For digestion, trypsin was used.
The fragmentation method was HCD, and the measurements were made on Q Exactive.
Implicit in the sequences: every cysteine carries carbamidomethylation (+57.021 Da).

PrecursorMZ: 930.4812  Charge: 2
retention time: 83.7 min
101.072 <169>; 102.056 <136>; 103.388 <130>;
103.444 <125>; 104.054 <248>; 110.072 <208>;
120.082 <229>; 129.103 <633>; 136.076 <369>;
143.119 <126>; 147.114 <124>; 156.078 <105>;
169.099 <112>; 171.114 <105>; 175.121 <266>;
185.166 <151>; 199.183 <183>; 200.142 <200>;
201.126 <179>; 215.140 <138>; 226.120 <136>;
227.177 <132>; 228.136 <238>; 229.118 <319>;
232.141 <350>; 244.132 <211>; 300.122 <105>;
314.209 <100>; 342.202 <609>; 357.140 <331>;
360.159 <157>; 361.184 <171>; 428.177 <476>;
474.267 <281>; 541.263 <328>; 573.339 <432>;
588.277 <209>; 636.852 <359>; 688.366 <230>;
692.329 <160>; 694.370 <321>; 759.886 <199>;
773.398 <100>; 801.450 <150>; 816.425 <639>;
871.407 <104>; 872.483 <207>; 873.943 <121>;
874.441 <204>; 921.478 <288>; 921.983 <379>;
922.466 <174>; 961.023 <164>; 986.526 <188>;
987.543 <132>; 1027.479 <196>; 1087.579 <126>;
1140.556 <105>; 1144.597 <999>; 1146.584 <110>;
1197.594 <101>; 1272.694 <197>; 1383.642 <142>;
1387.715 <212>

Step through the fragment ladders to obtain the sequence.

The precursor m/z of 930.4812 at charge 2+ translates to a neutral mass of 1858.948 Da.

y fragments, read from the C-terminus, starting with one water and one proton (19.018):
y1 175.121: +156.103 = R
y2 232.141: +57.020 = G
y3 361.184: +129.043 = E
y4 474.267: +113.083 = L/I
y5 573.339: +99.072 = V
y6 688.366: +115.027 = D
y7 801.450: +113.084 = L/I
y8 872.483: +71.033 = A
y9 986.526: +114.043 = N
y10 1087.579: +101.053 = T
y11 1144.597: +57.018 = G
y12 1272.694: +128.097 = K
y13 1387.715: +115.021 = D
From the final y ion to the whole peptide (MH+): 472.24 = a gap, left open

b ladder, starting at 1.007 for a proton, read from the N-terminus:
b2 229.118: +228.111 = possibly D + L/I, or E + V, or M + P
b3 342.202: +113.084 = L/I
b5 588.277: +246.075 = possibly D + M
b7 773.398: +185.121 = possibly G + K
b8 874.441: +101.043 = T

Between the cleavages of b 342.202 and y 1387.715, by the precursor mass: 131.05 = M

These singly charged ions give only part of the sequence: {228.111}LMDKGTNALDVLEGR. L is written for L/I.

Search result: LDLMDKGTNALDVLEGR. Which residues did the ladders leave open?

Gap 228.111 -> LD (228.111)
Peptide mass: 1858.946 Da (calculated).

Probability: 99%
Fragment assignments: 175.12 [y1]; 232.14 [y2]; 361.18 [y3]; 474.27 [y4]; 573.34 [y5]; 688.37 [y6]; 801.45 [y7]; 872.48 [y8]; 986.53 [y9]; 1087.58 [y10]; 1144.60 [y11]; 1272.69 [y12]; 636.85 [y12^2]; 1387.72 [y13]; 694.37 [y13^2]; 759.89 [y14^2]; 816.43 [y15^2]; 873.94 [y16^2]; 229.12 [b2]; 342.20 [b3]; 588.28 [b5]; 773.40 [b7]; 874.44 [b8]; 201.13 [a2]; 314.21 [a3]; 921.48 [parent-H2O^2]; 921.98 [parent-NH3^2]; 244.13 [int(DK)]; 360.16 [int(DLM)]; 102.06 [imm E]; 104.05 [imm M]